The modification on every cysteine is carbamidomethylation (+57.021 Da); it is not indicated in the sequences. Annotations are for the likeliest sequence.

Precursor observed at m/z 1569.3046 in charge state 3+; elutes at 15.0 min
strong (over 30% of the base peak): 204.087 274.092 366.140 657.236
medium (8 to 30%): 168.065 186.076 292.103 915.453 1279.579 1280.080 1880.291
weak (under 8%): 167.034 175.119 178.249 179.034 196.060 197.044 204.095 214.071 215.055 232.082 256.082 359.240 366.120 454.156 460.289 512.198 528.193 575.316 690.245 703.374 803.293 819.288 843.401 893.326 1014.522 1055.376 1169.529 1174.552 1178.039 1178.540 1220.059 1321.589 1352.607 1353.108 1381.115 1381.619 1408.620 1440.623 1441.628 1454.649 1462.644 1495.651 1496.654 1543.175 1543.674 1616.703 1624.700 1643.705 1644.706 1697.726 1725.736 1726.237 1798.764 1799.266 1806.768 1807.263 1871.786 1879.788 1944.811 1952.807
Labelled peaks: y1 +R = 175.119 | y3 +AI = 359.240 | y4 +T = 460.289 | y5 +D = 575.316 | y6 +Q = 703.374 | y8 +PD = 915.453 | y9 +V = 1014.522 | y10 +C = 1174.552 | y11 +M[+15.9949] = 1321.589 | y12 +S = 1408.620 | y13 +S = 1495.651 | b13 = 1440.623 | b8-NH3 = 843.401 | HexNAc-2H2O oxonium = 168.065 | HexNAc-H2O oxonium = 186.076 | HexNAc oxonium = 204.087 | NeuAc-H2O oxonium = 274.092 | NeuAc oxonium = 292.103 | HexHexNAc oxonium = 366.140 | HexHexNAcFuc oxonium = 512.198 | Hex2HexNAc oxonium = 528.193 | HexHexNAcNeuAc oxonium = 657.236 | Y0²⁺ = 1178.039 | Y1²⁺ = 1279.579 | Y1+Fuc²⁺ = 1352.607 | Y2²⁺ = 1381.115 | Y4²⁺ = 1543.175 | Y0²⁺ M+1 = 1178.540 | Y1²⁺ M+1 = 1280.080 | Y1+Fuc²⁺ M+1 = 1353.108 | Y2²⁺ M+1 = 1381.619 | b13 M+1 = 1441.628 | y13 M+1 = 1496.654 | Y4²⁺ M+1 = 1543.674
Best match: GLTFQQN[+2350.8304]ASSM[+15.9949]CVPDQDTAIR, probable
Chemical formula: C186H301N35O101S2
Calculated monoisotopic mass: 4704.8935 Da
Mass error: -0.3 ppm
Bond coverage: 11 of 20
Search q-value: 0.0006
Order not fixed by the main ion series: G1-A8, P14-D15, A19-I20

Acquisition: Sample source (organism): Homo sapiens. Peptides were produced with trypsin as the protease. The spectra come from Orbitrap Fusion Lumos, and fragmentation was by HCD.